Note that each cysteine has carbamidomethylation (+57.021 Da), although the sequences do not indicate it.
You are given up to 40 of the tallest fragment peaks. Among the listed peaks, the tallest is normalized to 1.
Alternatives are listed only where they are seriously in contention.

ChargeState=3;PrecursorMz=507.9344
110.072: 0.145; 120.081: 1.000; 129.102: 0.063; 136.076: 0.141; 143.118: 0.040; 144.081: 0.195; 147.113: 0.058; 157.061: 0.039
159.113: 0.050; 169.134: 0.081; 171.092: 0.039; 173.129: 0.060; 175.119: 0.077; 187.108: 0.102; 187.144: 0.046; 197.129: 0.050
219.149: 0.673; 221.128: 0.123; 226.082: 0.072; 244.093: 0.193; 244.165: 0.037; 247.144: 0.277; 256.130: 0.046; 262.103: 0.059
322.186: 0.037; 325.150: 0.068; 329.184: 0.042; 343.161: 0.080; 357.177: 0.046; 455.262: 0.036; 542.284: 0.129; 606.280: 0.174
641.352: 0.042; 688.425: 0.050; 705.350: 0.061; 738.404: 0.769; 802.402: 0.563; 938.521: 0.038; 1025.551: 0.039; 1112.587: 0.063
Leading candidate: VFVSSSIPVHM[+15.9949]FR (99%)
Modified residues: oxidation on M11 | Chemical formula: C70H108N18O18S | Calculated monoisotopic mass: 1520.7810 Da | Precursor mass error: +0.3 ppm | Residues the ladder does not order: V1-F2, V3-I7, H10-M11
Peaks accounted for: 175.119: y1 | 322.186: y2 | 606.280: y4 | 705.350: y5 | 802.402: y6 | 247.144: b2 | 542.284: y4-64 | 641.352: y5-64 | 738.404: y6-64 | 938.521: y8-64 | 1025.551: y9-64 | 1112.587: y10-64 | 219.149: a2 | 159.113: int(VS-28) | 169.134: int(PV-28) | 187.108: int(VS) | 197.129: int(PV) | 244.093: int(SSS-18) | 262.103: int(SSS) | 110.072: imm. H | 120.081: imm. F

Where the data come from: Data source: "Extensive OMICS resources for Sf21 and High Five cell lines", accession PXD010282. The study's record names Spodoptera frugiperda and Trichoplusia ni. Conditions of this sample: strain: Sf21; material: cells; extract: tryptic peptides, high pH reversed-phase prefractionated; method: MaxQuant Andromeda peak list, HCD FTMS. The sample was digested using trypsin. Processing: isotope clusters collapsed and converted to charge 1; other peaks left as measured.